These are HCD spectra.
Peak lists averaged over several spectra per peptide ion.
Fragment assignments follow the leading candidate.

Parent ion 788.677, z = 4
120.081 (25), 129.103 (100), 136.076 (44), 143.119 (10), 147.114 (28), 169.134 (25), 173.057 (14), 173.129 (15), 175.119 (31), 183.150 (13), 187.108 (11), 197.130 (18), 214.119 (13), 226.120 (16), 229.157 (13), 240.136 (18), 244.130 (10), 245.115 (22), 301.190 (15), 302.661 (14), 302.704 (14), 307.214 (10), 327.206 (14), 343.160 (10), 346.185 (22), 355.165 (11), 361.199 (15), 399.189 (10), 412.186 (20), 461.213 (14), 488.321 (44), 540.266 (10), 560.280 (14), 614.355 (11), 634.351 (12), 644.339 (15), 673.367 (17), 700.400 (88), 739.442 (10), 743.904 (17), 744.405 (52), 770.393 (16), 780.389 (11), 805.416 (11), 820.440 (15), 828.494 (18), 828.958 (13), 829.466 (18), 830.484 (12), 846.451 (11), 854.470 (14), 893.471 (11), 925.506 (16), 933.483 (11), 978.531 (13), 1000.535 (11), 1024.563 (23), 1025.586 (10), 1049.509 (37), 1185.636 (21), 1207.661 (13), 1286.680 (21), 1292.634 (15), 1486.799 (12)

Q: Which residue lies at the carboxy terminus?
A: Arginine (R)

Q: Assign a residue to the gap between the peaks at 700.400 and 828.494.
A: Subtraction gives 128.094, which matches the residue mass of lysine (K) (128.095).

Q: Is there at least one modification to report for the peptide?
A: No modifications to list.

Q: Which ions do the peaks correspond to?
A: 175.119 is y1, 307.214 is b3-H2O, 399.189 is internal PVSD, 488.321 is y4, 634.351 is b12(2+), 700.400 is y6, 739.442 is b7, 743.904 is y14(2+), 820.440 is y16-NH3(2+), 828.494 is y7, 828.958 is y16(2+), 829.466 is y16(2+)+i, 854.470 is b8, 893.471 is y17(2+), 925.506 is b9, 1000.535 is y19(2+), 1024.563 is b10, 1185.636 is y11, 1286.680 is y12, 1486.799 is y14

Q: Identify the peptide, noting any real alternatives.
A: KPVSDLVDAVKDVEGISITGGNEKPDISIR
Estimated confidence: 0.99

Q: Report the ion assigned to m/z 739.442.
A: Assignment for m/z 739.442: b7, i.e. the first 7 residues (KPVSDLV), charge 1+.

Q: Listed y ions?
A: y1, y4, y6, y7, y11, y12, y14, y16, y17 and y19.

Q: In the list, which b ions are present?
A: b7, b8, b9, b10 and b12.